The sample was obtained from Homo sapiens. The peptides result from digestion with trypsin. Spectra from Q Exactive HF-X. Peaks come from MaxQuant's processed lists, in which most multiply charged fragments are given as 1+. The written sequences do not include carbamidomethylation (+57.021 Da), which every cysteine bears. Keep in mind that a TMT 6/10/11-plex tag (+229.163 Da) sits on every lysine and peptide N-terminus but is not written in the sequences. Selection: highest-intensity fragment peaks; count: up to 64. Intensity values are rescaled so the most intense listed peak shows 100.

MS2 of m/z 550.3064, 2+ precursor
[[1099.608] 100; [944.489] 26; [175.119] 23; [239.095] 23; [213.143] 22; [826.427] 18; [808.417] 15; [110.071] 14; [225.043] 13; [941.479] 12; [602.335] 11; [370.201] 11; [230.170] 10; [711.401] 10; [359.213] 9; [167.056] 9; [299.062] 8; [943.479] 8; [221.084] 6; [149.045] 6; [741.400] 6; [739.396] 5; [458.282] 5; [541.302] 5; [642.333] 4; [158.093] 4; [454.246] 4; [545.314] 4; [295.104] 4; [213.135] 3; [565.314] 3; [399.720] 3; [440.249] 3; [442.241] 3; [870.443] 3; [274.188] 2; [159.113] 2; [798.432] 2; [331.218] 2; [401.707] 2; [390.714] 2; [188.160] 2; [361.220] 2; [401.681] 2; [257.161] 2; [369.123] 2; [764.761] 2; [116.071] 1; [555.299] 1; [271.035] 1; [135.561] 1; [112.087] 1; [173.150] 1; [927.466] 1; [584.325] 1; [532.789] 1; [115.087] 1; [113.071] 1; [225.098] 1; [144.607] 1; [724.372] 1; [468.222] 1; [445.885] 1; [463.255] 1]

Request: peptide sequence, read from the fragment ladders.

Neutral mass 1098.598 Da (precursor m/z 550.3064, 2+).

The y ions, taken from the C-terminus, build up from water plus a proton (19.018):
y1 175.119: +156.101 = R
y2 274.188: +99.069 = V
y3 361.220: +87.032 = S
y5 555.299: +194.079 = a gap that could be G + H
y6 642.333: +87.034 = S
y7 741.400: +99.067 = V
Step from the last y ion to MH+: 358.21 = E with the terminal +229.16

Stepping through the b ions from the N-terminus, beginning from a proton (1.007):
b1 359.213: +358.206 = E with the terminal +229.16
b2 458.282: +99.069 = V
b3 545.314: +87.032 = S
b4 602.335: +57.021 = G
b5 739.396: +137.061 = H
b6 826.427: +87.031 = S
From the end of the b ladder to the whole peptide (MH+, less water): 255.17 = a gap that could be R + V

The matching peptide is EVSGHSVR; 1098.598 Da is its calculated mass.

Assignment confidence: 0.99
Assignments:
* 1099.608 = p+
* 175.119 = y1+
* 826.427 = b6+
* 808.417 = b6-H2O+
* 110.071 = immonium H
* 602.335 = b4+
* 370.201 = b5++
* 230.170 = tag ion
* 711.401 = a5+
* 359.213 = b1+
* 741.400 = y7+
* 739.396 = b5+
* 458.282 = b2+
* 541.302 = p-H2O++
* 642.333 = y6+
* 158.093 = y1-NH3+
* 454.246 = b7-H2O++
* 545.314 = b3+
* 274.188 = y2+
* 798.432 = a6+
* 331.218 = a1+
* 361.220 = y3+
* 257.161 = y2-NH3+
* 555.299 = y5+
* 112.087 = immonium R-NH3
* 584.325 = b4-H2O+
* 724.372 = y7-NH3+
* 463.255 = b7++